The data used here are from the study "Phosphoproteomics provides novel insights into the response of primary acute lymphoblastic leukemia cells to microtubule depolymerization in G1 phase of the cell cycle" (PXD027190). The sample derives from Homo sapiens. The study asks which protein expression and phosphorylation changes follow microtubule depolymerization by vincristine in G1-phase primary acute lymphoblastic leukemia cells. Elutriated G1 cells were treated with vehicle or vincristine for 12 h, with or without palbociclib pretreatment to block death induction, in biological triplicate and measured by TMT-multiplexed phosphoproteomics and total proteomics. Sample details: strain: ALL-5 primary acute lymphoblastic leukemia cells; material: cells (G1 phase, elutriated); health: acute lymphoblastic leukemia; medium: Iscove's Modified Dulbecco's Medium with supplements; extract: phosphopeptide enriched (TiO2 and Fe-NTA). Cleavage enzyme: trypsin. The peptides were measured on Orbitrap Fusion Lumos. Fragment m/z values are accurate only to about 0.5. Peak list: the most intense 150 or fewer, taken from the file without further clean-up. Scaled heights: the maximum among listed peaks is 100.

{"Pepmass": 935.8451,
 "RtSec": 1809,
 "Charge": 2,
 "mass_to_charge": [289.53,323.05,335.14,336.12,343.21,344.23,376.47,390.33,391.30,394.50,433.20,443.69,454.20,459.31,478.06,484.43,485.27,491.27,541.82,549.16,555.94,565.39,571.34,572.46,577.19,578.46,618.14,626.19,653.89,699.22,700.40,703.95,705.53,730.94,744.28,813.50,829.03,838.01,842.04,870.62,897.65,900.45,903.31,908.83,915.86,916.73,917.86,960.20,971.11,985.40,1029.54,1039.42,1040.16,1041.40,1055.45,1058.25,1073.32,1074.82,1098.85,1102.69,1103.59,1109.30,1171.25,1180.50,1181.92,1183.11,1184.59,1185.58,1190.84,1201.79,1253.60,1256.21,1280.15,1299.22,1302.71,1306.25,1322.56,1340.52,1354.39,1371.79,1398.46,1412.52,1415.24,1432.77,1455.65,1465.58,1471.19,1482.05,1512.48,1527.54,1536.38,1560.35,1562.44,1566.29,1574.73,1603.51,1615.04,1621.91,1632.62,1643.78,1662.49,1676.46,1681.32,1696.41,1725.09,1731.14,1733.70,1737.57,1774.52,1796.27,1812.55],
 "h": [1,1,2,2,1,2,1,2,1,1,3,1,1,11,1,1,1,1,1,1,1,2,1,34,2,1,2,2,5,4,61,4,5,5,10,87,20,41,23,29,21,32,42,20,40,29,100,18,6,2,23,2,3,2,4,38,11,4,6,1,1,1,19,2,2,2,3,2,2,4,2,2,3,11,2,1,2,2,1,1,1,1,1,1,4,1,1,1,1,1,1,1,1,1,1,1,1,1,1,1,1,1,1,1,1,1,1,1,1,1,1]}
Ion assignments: 842.04 [y_7] | 971.11 [y_8] | 1058.25 [y_9] | 1171.25 [y_10] | 1299.22 [y_11] | 344.23 [b_1] | 459.31 [b_2] | 572.46 [b_3] | 700.40 [b_4] | 813.50 [b_5] | 900.45 [b_6] | 1029.54 [b_7] | 1455.65 [b_11] | 433.20 [y_4-H3PO4] | 744.28 [y_7-H3PO4] | 960.20 [y_9-H3PO4] | 1040.16 [y_9-H2O] | 1073.32 [y_10-H3PO4] | 1322.56 [b_10-H2O]
Match: (+229.16)-NDLQLSES(+79.97)GSDS(+79.97)DD
Confidence: strong, 95%
Other contenders: n/a
Chemical formula: C64[13C]4H110N17[15N]O39P2
Calculated mass: 1869.6757 Da
Intensity explained: 46%
Backbone bonds with an ion: 8 of 13
Residues the ladder does not order: S8-D11, S12-D14